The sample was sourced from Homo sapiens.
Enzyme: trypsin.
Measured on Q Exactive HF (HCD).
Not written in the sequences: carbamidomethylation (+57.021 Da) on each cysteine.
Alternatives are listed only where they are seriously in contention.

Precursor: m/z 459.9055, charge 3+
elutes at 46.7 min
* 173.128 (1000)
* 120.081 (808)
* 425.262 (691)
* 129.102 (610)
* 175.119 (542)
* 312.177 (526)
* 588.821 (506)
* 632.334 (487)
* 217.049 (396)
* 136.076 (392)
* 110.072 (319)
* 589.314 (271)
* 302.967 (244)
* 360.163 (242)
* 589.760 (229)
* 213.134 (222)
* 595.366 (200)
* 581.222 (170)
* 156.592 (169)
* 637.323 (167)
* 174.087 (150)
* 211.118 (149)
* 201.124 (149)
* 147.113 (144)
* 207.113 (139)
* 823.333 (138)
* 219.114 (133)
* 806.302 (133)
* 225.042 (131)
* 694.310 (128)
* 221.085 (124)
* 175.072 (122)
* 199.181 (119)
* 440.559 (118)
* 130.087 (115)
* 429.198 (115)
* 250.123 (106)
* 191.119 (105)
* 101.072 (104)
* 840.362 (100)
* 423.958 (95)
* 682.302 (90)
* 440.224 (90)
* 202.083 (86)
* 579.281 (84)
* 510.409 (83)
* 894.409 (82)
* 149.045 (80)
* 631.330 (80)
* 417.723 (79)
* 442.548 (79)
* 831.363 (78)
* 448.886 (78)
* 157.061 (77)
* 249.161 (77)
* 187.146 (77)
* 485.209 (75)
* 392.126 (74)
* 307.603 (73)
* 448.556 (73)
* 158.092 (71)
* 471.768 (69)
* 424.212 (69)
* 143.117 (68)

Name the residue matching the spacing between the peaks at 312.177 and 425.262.
Peak-to-peak difference 113.085; matches leucine or isoleucine (L/I), residue mass 113.084.

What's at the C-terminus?
Arginine (R)

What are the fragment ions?
ion	m/z
y1	175.119
y2	312.177
y2^2	156.592
y3	425.262
y3^2	213.134
y5	595.366
y9^2	588.821
y10^2	632.334
b2	202.083
b7	840.362
y1-17	158.092
b7-17	823.333
a2	174.087
Imm-H	110.072
Imm-F	120.081
Imm-Y	136.076

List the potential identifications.
NSFRYN[+0.9840]GLIHR
Estimated confidence: 0.90
Not ruled out: none in contention

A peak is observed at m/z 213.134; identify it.
m/z 213.134: y3^2, the last 3 residues (IHR), charge 2+.

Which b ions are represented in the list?
b2 and b7.

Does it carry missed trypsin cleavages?
1: after R4.

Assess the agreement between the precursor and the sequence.
By calculation the m/z is 459.9056, which means an error of -0.2 ppm.